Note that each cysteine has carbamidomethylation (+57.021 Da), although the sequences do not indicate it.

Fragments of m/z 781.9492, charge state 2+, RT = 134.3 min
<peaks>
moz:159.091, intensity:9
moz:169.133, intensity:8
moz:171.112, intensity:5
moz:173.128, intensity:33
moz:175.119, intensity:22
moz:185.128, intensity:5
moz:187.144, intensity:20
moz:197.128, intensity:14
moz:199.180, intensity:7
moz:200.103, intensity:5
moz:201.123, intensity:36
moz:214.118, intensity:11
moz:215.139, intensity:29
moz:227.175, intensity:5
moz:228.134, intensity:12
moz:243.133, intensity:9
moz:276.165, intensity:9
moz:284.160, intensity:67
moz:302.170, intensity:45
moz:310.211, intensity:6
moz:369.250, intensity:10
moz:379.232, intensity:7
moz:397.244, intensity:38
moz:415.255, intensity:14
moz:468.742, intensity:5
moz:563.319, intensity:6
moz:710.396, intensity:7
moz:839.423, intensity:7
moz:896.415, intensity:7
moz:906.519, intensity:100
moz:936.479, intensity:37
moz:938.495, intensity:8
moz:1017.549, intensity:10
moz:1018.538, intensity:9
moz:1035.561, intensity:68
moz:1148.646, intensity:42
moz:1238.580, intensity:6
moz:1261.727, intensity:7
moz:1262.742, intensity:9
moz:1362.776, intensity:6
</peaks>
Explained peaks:
y1: 175.12
y6: 710.40
y8: 906.52
y9: 1035.56
y10: 1148.65
y11: 1261.73
y12: 1362.78
b2: 201.12
b3: 302.17
b4: 415.26
y9-H2O: 1017.55
y9-NH3: 1018.54
b3-H2O: 284.16
b4-H2O: 397.24
a2: 173.13
internal PV-CO: 169.13
internal AV: 171.11
internal LT-CO: 187.14
internal PV: 197.13
internal LI-CO: 199.18
internal LT: 215.14
internal LI: 227.18
internal IE: 243.13
Best candidate: SLTLIEPVFFAVAR (prob. 0.99)
Modified residues: none | Chemical formula: C75H119N17O19 | Calculated mass: 1561.8868 Da | Explained intensity: 79% | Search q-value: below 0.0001

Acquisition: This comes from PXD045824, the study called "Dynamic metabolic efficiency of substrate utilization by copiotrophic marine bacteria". Species in the dataset: Alteromonas macleodii and Ruegeria pomeroyi DSS-3. The sample: strain: DSS-3; material: cells; medium: glucose + acetate. The sample was digested using trypsin. Mass spectrometer used: Orbitrap Fusion.